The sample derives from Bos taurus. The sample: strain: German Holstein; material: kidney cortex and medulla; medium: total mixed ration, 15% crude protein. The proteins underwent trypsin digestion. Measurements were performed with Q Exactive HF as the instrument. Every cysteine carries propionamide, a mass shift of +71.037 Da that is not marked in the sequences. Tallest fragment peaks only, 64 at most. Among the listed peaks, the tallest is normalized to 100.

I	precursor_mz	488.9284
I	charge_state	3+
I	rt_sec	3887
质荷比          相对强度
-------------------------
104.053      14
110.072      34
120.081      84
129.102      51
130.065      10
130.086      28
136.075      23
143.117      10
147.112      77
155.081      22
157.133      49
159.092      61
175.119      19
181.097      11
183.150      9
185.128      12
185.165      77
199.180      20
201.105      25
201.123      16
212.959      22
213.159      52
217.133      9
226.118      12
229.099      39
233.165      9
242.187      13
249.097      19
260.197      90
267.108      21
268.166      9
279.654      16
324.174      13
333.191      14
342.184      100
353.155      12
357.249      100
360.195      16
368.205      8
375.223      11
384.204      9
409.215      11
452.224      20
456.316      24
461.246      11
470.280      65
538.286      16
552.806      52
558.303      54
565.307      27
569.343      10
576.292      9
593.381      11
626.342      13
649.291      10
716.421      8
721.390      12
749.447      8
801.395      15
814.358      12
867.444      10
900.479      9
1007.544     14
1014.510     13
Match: HNTVLVGWPGAWK - almost certain, 99%
Mods: none; Elemental formula: C70H101N19O16; Theoretical neutral mass: 1463.7674 Da; Explained intensity: 28%; Cleavages seen: 9 of 12; From protein: Solute carrier family 12 member 7 (SLC12A7, A0AAA9SNA1); Protein positions: 858-870
Fragment matches:
147.11 → y1
159.09 → imm W
558.30 → y5
129.10 → y1-18
110.07 → imm H
130.09 → y1-17
565.31 → b5
452.22 → b4
279.65 → y5(2+)
801.40 → y7
333.19 → y2
324.17 → b6-17(2+)
721.39 → b7
353.16 → b3
226.12 → int(PGA)
461.25 → y4
900.48 → y8
Probably co-isolated: ALEHFTDLYDIK [z=3] - b2 185.13, y2 260.20, y3 375.22, y4 538.29, y7 867.44, y8 1014.51